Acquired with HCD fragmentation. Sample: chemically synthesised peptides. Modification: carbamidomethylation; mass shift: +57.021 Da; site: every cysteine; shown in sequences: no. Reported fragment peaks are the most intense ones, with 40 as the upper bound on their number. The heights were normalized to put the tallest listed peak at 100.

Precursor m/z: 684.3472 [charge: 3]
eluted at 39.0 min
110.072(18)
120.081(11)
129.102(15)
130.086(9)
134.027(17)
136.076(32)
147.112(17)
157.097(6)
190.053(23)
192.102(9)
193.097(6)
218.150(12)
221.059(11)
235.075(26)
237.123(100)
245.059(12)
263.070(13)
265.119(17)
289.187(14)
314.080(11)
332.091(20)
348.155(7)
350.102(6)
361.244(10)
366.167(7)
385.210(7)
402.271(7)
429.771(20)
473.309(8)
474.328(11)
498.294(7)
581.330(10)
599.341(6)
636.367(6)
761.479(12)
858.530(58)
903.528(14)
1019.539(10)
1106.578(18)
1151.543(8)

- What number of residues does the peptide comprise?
  It contains 19 residues.

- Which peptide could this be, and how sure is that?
  TYTMIGTHENPGLYALAAK
Confidence in the match: confident, 99%
Other contenders: none found

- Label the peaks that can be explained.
  110.072 = Imm-H; 129.102 = y1-H2O; 130.086 = y1-NH3; 136.076 = Imm-Y; 147.112 = y1; 218.150 = y2; 237.123 = a2; 265.119 = b2; 289.187 = y3; 348.155 = b3-H2O; 366.167 = b3; 402.271 = y4; 473.309 = y5; 636.367 = y6; 903.528 = y9

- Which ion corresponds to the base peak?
  Peak m/z 237.123 -> a2: the first 2 residues (TY), charge 1+, minus CO.

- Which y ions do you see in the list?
  y1, y2, y3, y4, y5, y6 and y9.

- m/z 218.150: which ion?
  m/z 218.150 is identified as y2, representing the last 2 residues (AK), charge 1+.